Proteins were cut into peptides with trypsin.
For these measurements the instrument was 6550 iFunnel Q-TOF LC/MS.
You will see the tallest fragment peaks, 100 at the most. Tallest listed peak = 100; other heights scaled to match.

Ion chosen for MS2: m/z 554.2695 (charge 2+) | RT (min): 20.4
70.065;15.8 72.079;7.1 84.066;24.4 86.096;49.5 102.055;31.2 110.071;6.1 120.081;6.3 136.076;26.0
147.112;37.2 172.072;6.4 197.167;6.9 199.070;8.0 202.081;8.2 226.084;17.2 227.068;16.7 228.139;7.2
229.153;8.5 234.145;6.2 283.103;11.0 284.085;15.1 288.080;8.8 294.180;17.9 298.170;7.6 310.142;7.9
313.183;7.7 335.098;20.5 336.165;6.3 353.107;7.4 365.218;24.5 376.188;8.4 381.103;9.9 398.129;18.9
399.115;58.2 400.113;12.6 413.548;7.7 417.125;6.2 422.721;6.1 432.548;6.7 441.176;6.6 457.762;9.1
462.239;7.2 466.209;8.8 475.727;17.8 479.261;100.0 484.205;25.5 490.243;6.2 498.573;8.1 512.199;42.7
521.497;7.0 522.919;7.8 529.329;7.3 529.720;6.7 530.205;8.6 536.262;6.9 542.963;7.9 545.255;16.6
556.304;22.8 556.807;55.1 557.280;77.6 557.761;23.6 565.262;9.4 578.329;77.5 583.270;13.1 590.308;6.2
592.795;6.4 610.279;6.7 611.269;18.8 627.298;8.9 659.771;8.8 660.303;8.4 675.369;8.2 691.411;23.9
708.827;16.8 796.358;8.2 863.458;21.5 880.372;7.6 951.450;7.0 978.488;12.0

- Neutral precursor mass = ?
  1106.524 Da, where the mass equals 2 times (m/z − 1.00728).

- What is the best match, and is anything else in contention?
  EN(+0.98)GDLVNAFK
Certainty: 0.99

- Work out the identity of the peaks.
    72.079 V immonium
  86.096 L/I immonium
  102.055 a(1)
  120.081 F immonium
  147.112 y(1)
  227.068 b(2)-18
  284.085 b(3)-18
  288.080 internal N(+0.98)GD
  294.180 y(2)
  365.218 y(3)
  399.115 b(4)-18
  417.125 b(4)
  462.239 y(4)-17
  479.261 y(4)
  512.199 b(5)-18
  530.205 b(5)
  578.329 y(5)
  611.269 b(6)-18
  691.411 y(6)
  863.458 y(8)
  978.488 y(9)

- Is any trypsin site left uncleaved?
  There are none.

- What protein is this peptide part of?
  Methanol dehydrogenase, large subunit (mxaF, G4SV13), residues 369 to 378.

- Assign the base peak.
  m/z 479.261 is y(4): the last 4 residues (NAFK), charge 1+.